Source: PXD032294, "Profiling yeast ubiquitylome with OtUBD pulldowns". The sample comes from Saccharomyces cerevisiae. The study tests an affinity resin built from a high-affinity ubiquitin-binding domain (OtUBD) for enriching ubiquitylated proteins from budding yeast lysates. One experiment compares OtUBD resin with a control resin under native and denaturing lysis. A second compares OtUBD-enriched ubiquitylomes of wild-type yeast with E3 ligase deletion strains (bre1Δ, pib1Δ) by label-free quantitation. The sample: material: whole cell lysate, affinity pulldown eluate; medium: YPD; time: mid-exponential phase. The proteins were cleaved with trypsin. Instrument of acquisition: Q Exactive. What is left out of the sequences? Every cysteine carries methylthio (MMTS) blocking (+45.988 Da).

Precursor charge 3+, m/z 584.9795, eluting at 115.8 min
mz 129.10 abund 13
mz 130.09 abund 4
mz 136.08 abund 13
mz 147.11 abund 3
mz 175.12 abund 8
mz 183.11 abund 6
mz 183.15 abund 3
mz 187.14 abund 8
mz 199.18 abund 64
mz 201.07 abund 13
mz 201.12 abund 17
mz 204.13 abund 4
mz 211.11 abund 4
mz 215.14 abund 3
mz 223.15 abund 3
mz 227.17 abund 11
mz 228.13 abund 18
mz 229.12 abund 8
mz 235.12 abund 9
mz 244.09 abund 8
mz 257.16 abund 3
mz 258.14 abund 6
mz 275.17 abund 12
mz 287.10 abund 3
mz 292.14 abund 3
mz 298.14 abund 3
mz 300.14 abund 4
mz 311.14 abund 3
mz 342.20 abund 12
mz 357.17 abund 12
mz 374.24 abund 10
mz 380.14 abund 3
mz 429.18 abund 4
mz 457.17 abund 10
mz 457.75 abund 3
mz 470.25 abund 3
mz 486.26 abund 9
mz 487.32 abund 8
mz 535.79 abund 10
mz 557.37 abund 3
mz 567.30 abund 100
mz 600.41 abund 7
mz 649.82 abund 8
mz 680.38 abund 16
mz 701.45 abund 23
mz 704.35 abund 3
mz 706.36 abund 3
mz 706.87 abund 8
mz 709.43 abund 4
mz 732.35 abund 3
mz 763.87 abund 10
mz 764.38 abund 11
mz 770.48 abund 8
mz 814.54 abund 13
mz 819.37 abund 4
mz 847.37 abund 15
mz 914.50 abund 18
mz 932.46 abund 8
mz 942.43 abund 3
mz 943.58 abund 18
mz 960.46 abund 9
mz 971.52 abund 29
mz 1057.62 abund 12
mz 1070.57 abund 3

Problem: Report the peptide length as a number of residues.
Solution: Length: 14 residues.

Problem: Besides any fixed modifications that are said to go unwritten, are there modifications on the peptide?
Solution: Yes, list oxidation on M6.

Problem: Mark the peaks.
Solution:
567.30,y4
199.18,a2
680.38,y5
136.08,Y immonium
342.20,b3
227.17,b2
764.38,y12 2+ 13C
763.87,y12 2+
960.46,b8
175.12,y1
706.36,y11 2+
732.35,b6

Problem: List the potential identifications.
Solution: LIDDKM(ox)VEILTQYR (prob. 90%)

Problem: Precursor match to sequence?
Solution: The m/z should be 584.9782 in theory, so the error is +2.2 ppm.

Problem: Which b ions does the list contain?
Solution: b2, b3, b6 and b8.

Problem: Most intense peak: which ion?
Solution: The peak at m/z 567.30 is the ion y4, which here means the last 4 residues (TQYR), charge 1+.